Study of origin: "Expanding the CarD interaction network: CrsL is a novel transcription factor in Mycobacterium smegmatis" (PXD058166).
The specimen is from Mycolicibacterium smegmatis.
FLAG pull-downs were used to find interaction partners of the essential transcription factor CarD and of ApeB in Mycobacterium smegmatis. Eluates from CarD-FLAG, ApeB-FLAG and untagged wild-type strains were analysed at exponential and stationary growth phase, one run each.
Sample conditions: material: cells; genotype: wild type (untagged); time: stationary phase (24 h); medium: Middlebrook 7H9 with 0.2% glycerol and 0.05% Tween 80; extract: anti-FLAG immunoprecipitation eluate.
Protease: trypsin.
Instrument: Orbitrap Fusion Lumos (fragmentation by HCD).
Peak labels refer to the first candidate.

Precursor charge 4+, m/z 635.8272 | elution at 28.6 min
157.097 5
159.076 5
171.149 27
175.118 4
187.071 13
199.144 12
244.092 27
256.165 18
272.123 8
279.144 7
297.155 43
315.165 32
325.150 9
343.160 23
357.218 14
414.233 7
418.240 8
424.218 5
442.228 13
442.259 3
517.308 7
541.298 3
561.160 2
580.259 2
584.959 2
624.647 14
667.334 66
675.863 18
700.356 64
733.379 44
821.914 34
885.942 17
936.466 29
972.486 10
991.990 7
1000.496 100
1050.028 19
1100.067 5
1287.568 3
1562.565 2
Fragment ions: 157.097 int GV; 159.076 a2+; 171.149 int VV-CO; 175.118 y1+; 187.071 b2+; 199.144 int VV; 244.092 b3+; 256.165 int GVV; 272.123 int DGV; 315.165 a4+; 325.150 b4-H2O+; 343.160 b4+; 357.218 y7++; 414.233 a5+; 418.240 y4+; 424.218 b5-H2O+; 442.228 b5+; 517.308 y5+; 541.298 b6+; 624.647 y17+++; 667.334 y19+++; 675.863 y13++; 700.356 y20+++; 733.379 y21+++; 821.914 y15++; 885.942 y16++; 936.466 y17++; 991.990 y19-NH3++; 1000.496 y19++; 1050.028 y20++
ID: ADGVVVGATQYEHGRDTAPVVSGVR, confident, 99%
Calculated mass: 2539.2779 Da
Precursor error: +0.7 ppm
Intensity explained: 89%
Backbone bonds with an ion: 13 of 24
Organism: Mycolicibacterium smegmatis
Neutral mass: 2539.280 Da
Order taken from the database: A1-D2, G7-A8, Y11-E12, H13-A18, P19-V20, S22-V24